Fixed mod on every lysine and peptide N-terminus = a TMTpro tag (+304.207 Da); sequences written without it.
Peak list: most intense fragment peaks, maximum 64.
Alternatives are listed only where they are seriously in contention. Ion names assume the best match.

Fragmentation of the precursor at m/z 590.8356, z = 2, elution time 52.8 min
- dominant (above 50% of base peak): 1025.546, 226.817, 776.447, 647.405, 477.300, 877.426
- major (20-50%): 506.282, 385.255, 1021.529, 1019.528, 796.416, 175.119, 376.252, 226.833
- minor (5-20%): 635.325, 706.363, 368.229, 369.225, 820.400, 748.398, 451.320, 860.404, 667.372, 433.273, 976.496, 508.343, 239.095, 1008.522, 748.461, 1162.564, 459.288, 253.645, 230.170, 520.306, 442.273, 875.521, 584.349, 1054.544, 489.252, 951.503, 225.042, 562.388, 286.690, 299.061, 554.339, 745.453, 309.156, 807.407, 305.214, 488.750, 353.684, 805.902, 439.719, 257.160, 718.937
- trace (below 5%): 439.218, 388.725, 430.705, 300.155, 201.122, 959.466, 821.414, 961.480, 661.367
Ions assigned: [(385.255, "y3"), (796.416, "b4"), (175.119, "y1"), (368.229, "y3-17"), (748.398, "y6"), (667.372, "b3"), (433.273, "b1"), (520.306, "b2"), (305.214, "whole tag"), (661.367, "y5")]
Proposed peptides:
1) QSFEPLR [90%]
Modifications: only the fixed ones
Monoisotopic mass: 1179.6573 Da
Precursor mass error: -0.5 ppm
Explained intensity: 16%
Cleavages seen: 5 of 6
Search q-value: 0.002
Neutral mass: 1179.657 Da
Order not fixed by the main ion series: P5-L6

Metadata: For digestion, trypsin was used. Instrument | Orbitrap Fusion Lumos.